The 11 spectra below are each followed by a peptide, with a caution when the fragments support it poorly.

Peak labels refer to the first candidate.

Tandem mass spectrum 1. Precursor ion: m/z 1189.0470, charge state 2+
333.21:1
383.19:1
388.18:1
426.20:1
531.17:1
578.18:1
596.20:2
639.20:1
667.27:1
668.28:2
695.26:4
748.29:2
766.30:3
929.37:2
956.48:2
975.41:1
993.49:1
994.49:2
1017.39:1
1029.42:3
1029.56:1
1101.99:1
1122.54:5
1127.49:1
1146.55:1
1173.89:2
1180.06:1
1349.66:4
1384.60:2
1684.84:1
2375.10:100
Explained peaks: 1122.54 y10, 1349.66 y12, 695.26 b7, 766.30 b8, 929.37 b9, 1384.60 b13, 596.20 b6, 748.29 b8-H2O, 578.18 b6-H2O, 993.49 y9, 388.18 b4, 1180.06 precursor-H2O++, 1127.49 b11, 667.27 a7, 333.21 y3
Peptide call: KDGSC[+47.9847]GVAYVVQEPGDYEVSVK
Assignment confidence: possible, 40%

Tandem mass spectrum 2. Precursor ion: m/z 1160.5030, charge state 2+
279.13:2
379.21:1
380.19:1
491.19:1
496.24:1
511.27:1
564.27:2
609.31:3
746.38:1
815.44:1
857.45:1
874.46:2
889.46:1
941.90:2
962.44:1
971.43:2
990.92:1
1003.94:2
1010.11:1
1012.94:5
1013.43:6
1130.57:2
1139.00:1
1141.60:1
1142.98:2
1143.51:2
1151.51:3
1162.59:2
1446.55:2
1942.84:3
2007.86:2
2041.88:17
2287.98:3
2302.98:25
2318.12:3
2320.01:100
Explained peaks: 2320.01 precursor, 2041.88 b17, 1012.94 b17-NH3++, 1151.51 precursor-H2O++, 609.31 b5, 279.13 y2, 874.46 b7, 1446.55 y12, 379.21 b3, 857.45 b7-NH3, 380.19 y3, 746.38 b6
Peptide call: QIHMVHKPDDDTDMYNTPY
Assignment confidence: probable, 90%
Elemental formula: C100H146N26O34S2 | Precursor mass error: -0.9 ppm | Bond coverage: 6 of 18

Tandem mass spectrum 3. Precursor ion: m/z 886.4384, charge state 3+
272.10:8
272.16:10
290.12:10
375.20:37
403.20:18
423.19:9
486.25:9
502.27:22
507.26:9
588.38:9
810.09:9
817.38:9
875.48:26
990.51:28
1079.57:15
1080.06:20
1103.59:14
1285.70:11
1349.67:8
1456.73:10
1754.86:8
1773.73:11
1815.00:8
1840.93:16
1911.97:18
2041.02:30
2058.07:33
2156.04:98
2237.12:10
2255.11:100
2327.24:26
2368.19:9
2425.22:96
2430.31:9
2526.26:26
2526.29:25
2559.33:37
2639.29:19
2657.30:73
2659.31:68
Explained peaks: 2255.11 y20, 2156.04 y19, 2425.22 y22, 2657.30 precursor, 375.20 a4, 2058.07 y19-H3PO4, 2041.02 y18, 990.51 y9, 2327.24 y22-H3PO4, 875.48 y8, 2526.26 y23, 502.27 b5, 1911.97 y17, 403.20 b4, 1840.93 y16, 1103.59 y10, 1285.70 y12-H3PO4, 290.12 b3, 2237.12 y20-H2O, 1456.73 b14-H3PO4, 817.38 b8, 2368.19 y21, 588.38 y5, 272.10 b3-H2O
Peptide call: MTGLVDEAIDTKS[+79.9663]LLDASEEAIKK
Assignment confidence: probable, 85%
Could also be: MTGLVDEAIDT[+79.9663]KSLLDASEEAIKK (unlikely, 15%)
The peaks do not settle the modification site.
Elemental formula: C110H190N27O44PS | Precursor mass error: +0.6 ppm | Bond coverage: 12 of 23

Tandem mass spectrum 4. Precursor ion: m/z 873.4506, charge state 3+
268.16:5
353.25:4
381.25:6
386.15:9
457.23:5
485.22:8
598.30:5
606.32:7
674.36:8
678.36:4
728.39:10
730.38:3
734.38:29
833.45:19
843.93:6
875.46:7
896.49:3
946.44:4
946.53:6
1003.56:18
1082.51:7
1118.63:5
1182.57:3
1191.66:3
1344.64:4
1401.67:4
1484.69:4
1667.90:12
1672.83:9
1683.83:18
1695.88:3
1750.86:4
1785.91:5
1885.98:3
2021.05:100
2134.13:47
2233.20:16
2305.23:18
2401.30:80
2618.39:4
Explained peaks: 2021.05 y19, 2401.30 y23, 2134.13 y20, 734.38 y7, 833.45 y8, 1003.56 y10, 2233.20 y21, 386.15 b4, 1672.83 b16, 485.22 b5, 606.32 y5, 1082.51 b10, 381.25 internal PAVL, 946.53 y9, 1785.91 b17, 457.23 a5, 598.30 b6, 1484.69 b14-H2O, 1344.64 b12, 1401.67 b13
Peptide call: GC[+57.0215]PAVLPIDHVYGTLGIVGATTTQR + a sodium ion in place of a proton (+21.982 Da) (site open)
Assignment confidence: probable, 90%

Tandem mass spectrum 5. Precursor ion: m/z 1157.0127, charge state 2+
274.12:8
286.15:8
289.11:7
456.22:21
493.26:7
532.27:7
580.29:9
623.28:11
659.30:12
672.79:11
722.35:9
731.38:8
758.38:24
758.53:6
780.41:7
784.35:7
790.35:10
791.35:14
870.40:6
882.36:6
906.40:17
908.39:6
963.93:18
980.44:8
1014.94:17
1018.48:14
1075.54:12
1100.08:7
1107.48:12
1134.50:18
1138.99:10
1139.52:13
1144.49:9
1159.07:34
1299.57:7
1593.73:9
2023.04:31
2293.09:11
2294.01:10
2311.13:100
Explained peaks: 758.38 b7, 456.22 b4-H2O, 1134.50 y10, 963.93 y17++, 906.40 y8, 791.35 y7, 1107.48 y19++, 1593.73 b14, 286.15 b2, 870.40 b8-NH3
Peptide call: VWTSGQVEEYDLDADDIN[+0.9840]SR
Assignment confidence: possible, 55%
Could also be: VWTSGQVEEYDLDADDINSR[+0.9840] (unlikely, 5%)
The peaks do not settle the modification site.

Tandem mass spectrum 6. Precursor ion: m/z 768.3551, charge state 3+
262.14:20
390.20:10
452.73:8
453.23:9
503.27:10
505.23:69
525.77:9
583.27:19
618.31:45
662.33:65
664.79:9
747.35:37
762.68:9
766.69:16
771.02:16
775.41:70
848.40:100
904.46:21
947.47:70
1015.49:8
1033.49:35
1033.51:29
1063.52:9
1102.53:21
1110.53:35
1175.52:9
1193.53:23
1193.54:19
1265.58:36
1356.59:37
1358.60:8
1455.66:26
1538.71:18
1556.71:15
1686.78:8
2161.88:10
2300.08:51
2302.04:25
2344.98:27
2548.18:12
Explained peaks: 848.40 y7, 775.41 b8, 947.47 y8, 505.23 y4, 662.33 b7, 618.31 y5, 747.35 y6, 1356.59 b12, 1033.49 b10, 1110.53 y9, 1455.66 b13, 1193.53 b11, 904.46 b9, 262.14 y2, 1538.71 b14-H2O, 1556.71 b14, 390.20 y3, 1175.52 b11-H2O, 453.23 b9++ isotope, 762.68 precursor-NH3+++, 452.73 b9++, 1015.49 b10-H2O
Peptide call: [+26.0157]-VHSPSGALEEC[+57.0215]YVTEIDQDK
Assignment confidence: possible, 55%

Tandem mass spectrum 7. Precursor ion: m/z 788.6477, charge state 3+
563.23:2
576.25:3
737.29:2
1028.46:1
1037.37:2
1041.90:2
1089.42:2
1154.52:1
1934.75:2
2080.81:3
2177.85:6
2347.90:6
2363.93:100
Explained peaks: 2363.93 precursor, 2177.85 y17, 2080.81 y16, 576.25 y5, 1037.37 b8, 1089.42 y17++
Peptide call: WPFC[+57.0215]SDEDWNYKC[+57.0215]PSGC[+57.0215]R
Assignment confidence: possible, 60%

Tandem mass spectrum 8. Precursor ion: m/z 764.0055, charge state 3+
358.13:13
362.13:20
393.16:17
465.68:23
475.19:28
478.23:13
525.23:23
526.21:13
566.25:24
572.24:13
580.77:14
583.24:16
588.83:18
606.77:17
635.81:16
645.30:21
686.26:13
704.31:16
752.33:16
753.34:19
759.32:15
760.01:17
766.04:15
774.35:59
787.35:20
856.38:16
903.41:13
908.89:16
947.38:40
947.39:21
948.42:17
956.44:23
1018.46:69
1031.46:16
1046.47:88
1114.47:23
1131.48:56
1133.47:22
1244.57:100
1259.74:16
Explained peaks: 1244.57 y10, 1046.47 b8, 1018.46 a8, 774.35 y6, 1131.48 y9, 566.25 y9++, 1114.47 y9-NH3, 525.23 b4, 465.68 b7-NH3++, 947.39 b7, 645.30 y5, 787.35 b6, 752.33 y12++, 903.41 y7
Peptide call: SWHNVYC[+57.0215]VINNQ[+0.9840]EMGFYK
Assignment confidence: possible, 40%
Could also be: SWHNVYC[+57.0215]VIN[+0.9840]NQEMGFYK (unlikely, 35%); SWHNVYC[+57.0215]VINN[+0.9840]QEMGFYK (unlikely, 15%)
The peaks do not settle the modification site.

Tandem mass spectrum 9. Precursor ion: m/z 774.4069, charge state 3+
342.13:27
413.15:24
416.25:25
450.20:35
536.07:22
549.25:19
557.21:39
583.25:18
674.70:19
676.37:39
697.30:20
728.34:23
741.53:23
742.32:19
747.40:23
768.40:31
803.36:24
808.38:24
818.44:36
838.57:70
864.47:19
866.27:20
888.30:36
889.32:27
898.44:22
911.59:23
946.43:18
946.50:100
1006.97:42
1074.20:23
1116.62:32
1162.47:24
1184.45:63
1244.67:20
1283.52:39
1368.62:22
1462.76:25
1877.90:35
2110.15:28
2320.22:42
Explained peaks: 838.57 y8, 1184.45 b11, 1283.52 b12, 557.21 b10++, 888.30 b8, 1877.90 b18, 768.40 precursor-H2O+++, 741.53 y7, 742.32 b14++, 674.70 y19+++
Peptide call: DPSGHDQEPQAVLSPLIAIALK with a sodium ion in place of a proton (+21.982 Da) (unlocalised)
Assignment confidence: possible, 40%

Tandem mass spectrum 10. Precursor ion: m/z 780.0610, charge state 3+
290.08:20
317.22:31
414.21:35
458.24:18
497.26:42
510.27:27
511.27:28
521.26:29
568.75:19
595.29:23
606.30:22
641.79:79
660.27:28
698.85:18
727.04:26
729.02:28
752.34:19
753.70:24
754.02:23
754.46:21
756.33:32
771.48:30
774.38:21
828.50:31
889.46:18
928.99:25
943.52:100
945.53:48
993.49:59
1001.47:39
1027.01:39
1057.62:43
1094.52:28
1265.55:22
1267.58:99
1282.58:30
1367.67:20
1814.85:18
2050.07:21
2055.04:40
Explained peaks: 943.52 y9, 641.79 b11++, 993.49 b9, 497.26 b9++, 1027.01 y18++, 317.22 y3, 828.50 y8, 1282.58 b11, 771.48 y7, 1265.55 b11-NH3, 774.38 precursor-NH3+++, 568.75 b10-NH3++
Peptide call: N[+0.9840]GLLTEHNIC[+57.0215]EIN[+0.9840]GQNVIGLK
Assignment confidence: probable, 85%
Elemental formula: C99H164N28O35S | Precursor mass error: -1.0 ppm | Bond coverage: 7 of 20

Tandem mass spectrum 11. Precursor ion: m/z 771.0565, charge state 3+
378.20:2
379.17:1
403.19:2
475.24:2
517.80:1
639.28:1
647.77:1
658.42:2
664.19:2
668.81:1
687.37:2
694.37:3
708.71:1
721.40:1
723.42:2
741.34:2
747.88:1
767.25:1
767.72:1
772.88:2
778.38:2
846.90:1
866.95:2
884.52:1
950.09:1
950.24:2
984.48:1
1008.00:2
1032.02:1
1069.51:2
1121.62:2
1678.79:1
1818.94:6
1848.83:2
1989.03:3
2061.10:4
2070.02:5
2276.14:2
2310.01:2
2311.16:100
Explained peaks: 2311.16 precursor, 2070.02 y18, 694.37 b13++, 1121.62 b11, 639.28 y10++, 517.80 b10++, 721.40 b7
Peptide call: LQGAHLTSILSHEEQMFVN[+0.9840]R
Assignment confidence: unlikely, 30%
Could also be: LQGAHLTSILSHEEQ[+0.9840]MFVNR (unlikely, 10%)
The peaks do not settle the modification site.

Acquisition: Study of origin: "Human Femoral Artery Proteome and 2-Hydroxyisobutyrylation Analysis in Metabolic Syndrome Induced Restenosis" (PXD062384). Taxonomy: Homo sapiens. Cleavage enzyme: trypsin. The measurements were made on timsTOF Pro. These are deconvoluted peaks, so an ion of higher charge, the precursor included, can appear at its 1+ m/z.